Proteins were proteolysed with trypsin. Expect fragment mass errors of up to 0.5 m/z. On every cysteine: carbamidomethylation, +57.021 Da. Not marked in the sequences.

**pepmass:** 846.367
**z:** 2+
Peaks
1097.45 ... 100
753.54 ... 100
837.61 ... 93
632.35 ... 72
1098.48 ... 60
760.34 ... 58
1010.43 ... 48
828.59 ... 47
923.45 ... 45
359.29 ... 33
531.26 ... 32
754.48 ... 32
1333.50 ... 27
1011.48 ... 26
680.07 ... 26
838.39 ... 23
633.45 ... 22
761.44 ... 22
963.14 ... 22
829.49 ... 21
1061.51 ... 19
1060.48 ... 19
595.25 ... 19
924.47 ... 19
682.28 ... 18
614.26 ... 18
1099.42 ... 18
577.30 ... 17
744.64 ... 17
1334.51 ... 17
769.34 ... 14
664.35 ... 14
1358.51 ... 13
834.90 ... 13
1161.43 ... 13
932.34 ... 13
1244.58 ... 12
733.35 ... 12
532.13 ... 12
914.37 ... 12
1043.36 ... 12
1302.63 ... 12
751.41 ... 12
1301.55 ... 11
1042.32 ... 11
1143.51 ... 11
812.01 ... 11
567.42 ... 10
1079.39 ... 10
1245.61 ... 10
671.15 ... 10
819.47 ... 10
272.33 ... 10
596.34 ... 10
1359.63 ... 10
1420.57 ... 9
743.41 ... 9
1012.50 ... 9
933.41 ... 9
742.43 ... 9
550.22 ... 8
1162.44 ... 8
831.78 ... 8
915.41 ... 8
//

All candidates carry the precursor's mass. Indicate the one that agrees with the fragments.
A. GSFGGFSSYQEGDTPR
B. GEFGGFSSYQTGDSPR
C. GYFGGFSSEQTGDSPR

Answer: B
Tally of matched b and y ions: 2 for A, 21 for B and 11 for C.

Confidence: almost certain
Fragment assignments:
  359.29 y3
  531.26 y5
  532.13 y5 isotope
  577.30 b6-18
  595.25 b6
  596.34 b6 isotope
  614.26 y6-18
  632.35 y6
  633.45 y6 isotope
  664.35 b7-18
  680.07 y13^2
  682.28 b7
  743.41 y7-17
  753.54 y14^2
  760.34 y7
  761.44 y7 isotope
  769.34 b8
  837.61 prec-18^2
  914.37 b9-18
  915.41 b9-18 isotope
  923.45 y8
  924.47 y8 isotope
  932.34 b9
  933.41 b9 isotope
  1010.43 y9
  1011.48 y9 isotope
  1043.36 b10-17
  1060.48 b10
  1097.45 y10
  1098.48 y10 isotope
  1143.51 b11-18
  1161.43 b11
  1162.44 b11 isotope
  1244.58 y11
  1245.61 y11 isotope
  1301.55 y12
  1333.50 b13
  1334.51 b13 isotope
  1358.51 y13
  1359.63 y13 isotope
  1420.57 b14